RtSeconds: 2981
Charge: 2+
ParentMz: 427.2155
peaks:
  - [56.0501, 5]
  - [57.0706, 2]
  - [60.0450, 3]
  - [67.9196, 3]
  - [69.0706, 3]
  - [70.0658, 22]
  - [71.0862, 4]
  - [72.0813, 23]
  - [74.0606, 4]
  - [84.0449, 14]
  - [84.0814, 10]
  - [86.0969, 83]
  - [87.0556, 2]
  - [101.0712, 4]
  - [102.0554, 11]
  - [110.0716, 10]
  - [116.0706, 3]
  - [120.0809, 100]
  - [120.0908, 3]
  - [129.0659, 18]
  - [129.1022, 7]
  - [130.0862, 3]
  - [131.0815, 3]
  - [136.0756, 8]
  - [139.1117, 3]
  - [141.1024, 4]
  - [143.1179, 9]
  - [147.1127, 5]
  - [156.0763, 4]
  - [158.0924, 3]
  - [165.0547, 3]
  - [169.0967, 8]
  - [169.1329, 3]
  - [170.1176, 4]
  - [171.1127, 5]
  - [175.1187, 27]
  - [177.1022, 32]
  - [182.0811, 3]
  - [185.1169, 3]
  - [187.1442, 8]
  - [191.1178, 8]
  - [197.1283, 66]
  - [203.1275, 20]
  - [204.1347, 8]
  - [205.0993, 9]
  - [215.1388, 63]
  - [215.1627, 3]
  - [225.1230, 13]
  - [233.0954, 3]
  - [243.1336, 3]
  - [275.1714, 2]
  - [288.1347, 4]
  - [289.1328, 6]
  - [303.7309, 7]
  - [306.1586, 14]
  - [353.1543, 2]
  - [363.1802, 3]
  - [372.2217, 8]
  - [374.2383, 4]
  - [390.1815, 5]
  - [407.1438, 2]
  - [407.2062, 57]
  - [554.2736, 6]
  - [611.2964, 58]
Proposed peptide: EIGFTMR, 0.99
PTMs: none
Monoisotopic mass: 852.4164 Da
Precursor mass error: +0.1 ppm
Bonds covered: 5 of 6
Observed mass: 852.416 Da
Fragment ions: [(74.0606, "imm T"), (84.0449, "imm E-H2O"), (86.0969, "imm L/I"), (102.0554, "a1"), (120.0809, "imm F"), (143.1179, "internal IG-CO"), (158.0924, "y1-NH3"), (171.1127, "internal IG"), (175.1187, "y1"), (205.0993, "internal TM-CO"), (215.1388, "a2"), (225.1230, "b2-H2O"), (233.0954, "internal TM"), (243.1336, "b2"), (289.1328, "y2-NH3"), (306.1586, "y2"), (390.1815, "y3-NH3"), (407.2062, "y3"), (554.2736, "y4"), (611.2964, "y5")]

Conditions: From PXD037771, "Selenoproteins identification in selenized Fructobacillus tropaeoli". The origin of the sample is Fructobacillus tropaeoli. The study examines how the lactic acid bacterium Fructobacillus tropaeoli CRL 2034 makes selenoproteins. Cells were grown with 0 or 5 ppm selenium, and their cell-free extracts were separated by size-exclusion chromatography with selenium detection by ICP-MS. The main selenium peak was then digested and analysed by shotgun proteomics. Conditions of this sample: strain: CRL 2034; material: cell-free extract; medium: MRSf; time: 24 h growth; extract: size-exclusion chromatography selenium peak fraction, trypsin digest. Protein cleavage by trypsin. Instrument used: Q Exactive HF. Fragmentation used: HCD.